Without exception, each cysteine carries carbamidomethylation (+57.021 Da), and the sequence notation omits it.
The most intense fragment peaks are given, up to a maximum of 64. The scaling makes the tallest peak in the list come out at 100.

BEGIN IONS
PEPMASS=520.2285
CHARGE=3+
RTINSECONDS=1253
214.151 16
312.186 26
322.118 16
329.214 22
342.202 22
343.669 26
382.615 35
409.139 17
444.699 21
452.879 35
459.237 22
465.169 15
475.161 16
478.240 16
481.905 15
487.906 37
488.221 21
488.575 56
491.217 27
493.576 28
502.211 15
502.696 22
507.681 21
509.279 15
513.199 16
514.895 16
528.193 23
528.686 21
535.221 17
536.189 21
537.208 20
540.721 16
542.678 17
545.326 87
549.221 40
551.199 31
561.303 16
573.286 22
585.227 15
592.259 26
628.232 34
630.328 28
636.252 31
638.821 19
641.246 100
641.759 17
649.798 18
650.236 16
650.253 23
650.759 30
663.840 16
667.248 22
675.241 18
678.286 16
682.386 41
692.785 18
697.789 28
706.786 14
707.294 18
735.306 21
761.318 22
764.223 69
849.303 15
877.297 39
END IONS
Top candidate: SDHS(ph)QELHSPTLK
Probability correct: 65%
Competing matches: S(ph)DHSQELHSPTLK, 30%
Too few site-determining ions to place the modification firmly.
Protein match: Protein POF1B (POF1B, Q8WVV4)
Location: 90-102
Species: Homo sapiens
Fragment matches (top candidate): 322.118: b3-18; 382.615: b6^2+; 409.139: b4-98; 452.879: y11^3+; 502.211: b9-98^2+; 507.681: b8^2+; 537.208: b5-98; 542.678: b9-17^2+; 545.326: y5; 551.199: b9^2+; 561.303: y10-98^2+; 641.246: b11-18^2+; 650.253: b11^2+; 650.759: b11^2+ iso1; 682.386: y6; 697.789: b12-18^2+; 706.786: b12^2+; 707.294: b12^2+ iso1; 764.223: b6; 849.303: a7; 877.297: b7

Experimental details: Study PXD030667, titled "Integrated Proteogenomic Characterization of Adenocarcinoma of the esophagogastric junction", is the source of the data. Taxonomy: Homo sapiens. Digestion was done with trypsin. Data acquired on autoflex.